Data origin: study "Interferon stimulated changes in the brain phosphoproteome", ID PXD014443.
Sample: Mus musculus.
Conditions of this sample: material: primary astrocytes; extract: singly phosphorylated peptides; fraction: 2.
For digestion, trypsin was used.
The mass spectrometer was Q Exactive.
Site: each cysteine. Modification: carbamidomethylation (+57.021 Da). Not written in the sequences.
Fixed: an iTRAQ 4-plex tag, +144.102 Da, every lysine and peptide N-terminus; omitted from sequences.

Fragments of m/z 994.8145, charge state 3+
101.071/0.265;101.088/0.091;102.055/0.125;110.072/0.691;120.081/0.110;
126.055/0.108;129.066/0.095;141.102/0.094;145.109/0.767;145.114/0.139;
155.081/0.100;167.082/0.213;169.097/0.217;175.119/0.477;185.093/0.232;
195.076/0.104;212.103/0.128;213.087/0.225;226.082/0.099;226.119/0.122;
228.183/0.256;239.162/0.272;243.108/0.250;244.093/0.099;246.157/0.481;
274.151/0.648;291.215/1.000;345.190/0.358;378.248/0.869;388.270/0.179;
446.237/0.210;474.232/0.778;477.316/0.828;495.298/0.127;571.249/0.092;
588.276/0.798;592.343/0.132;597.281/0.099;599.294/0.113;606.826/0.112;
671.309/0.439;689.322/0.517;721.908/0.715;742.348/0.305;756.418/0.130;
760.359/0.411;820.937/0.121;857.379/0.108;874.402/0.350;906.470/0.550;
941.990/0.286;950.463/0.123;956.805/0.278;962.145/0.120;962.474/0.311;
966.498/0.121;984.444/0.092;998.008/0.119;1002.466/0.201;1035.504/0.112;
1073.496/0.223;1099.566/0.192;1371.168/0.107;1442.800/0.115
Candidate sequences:
  EAENTANQAGNES(ph)PVQELRQDVSK | 0.90
Calculated mass: 2981.3971 Da; Matched intensity: 73%; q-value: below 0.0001; Source protein: WD repeat-containing protein 44 (Wdr44, Q6NVE8); Organism: Mus musculus; Measured neutral mass: 2981.422 Da
Ions assigned: Imm-Q 101.071, Imm-E 102.055, int AG 129.066, intact tag 145.109, int EN-H2O 226.082, y3++ 239.162, int NQ 243.108, int EN 244.093, a1 246.157, b1 274.151, y1 291.215, b2 345.190, y2 378.248, a3 446.237, b3 474.232, y3 477.316, y7++ 495.298, b4-NH3 571.249, b4 588.276, y4 592.343, b5-H2O 671.309, b5 689.322, y11++ 721.908, b6-H2O 742.348, y12-H3PO4++ 756.418, b6 760.359, y13-H3PO4++ 820.937, b7-NH3 857.379, b7 874.402, y15-H3PO4++ 906.470, y16-H3PO4++ 941.990, precursor-H3PO4+++ 962.145, precursor-H3PO4+++ iso1 962.474, b8-H2O 984.444, b8 1002.466, b9 1073.496, y11 1442.800